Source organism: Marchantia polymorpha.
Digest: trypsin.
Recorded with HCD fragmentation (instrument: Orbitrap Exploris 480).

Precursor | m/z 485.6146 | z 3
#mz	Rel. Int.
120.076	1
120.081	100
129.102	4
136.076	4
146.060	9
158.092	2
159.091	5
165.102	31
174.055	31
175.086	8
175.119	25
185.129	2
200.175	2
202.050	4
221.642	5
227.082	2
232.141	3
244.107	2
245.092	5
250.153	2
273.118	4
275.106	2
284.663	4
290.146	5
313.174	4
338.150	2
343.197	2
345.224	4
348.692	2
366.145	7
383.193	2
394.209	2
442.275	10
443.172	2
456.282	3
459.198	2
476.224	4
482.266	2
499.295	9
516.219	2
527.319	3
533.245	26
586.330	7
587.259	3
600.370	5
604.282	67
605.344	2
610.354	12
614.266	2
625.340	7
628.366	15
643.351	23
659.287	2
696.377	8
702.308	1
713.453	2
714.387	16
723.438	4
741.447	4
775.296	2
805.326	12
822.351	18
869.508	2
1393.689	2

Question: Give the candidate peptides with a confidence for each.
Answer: KVDLATIAGSGPLGR
Reliability: 99%

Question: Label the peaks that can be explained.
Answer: 158.092 is y1-NH3 | 175.119 is y1 | 200.175 is a2 | 221.642 is y4++ | 232.141 is y2 | 250.153 is y5++ | 273.118 is internal AGSG | 284.663 is y6-H2O++ | 313.174 is y7-H2O++ | 343.197 is b3 | 345.224 is y3 | 348.692 is y8-H2O++ | 442.275 is y4 | 456.282 is b4 | 499.295 is y5 | 527.319 is b5 | 586.330 is y6 | 600.370 is a6 | 610.354 is b6-H2O | 625.340 is y7-H2O | 628.366 is b6 | 643.351 is y7 | 696.377 is y8-H2O | 713.453 is a7 | 714.387 is y8 | 723.438 is b7-H2O | 741.447 is b7 | 869.508 is b9

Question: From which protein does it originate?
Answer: Dihydrolipoamide acetyltransferase component of pyruvate dehydrogenase complex (AXG93_2190s1000, A0A176WGC8), residues 228 to 242; it is shared, with other genes numbering 1.

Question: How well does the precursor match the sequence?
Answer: The computed m/z is 485.6157; the error is therefore -2.3 ppm.

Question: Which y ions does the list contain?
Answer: y1, y2, y3, y4, y5, y6, y7 and y8.

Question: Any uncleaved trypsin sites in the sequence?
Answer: Yes; the enzyme missed 1, after K1.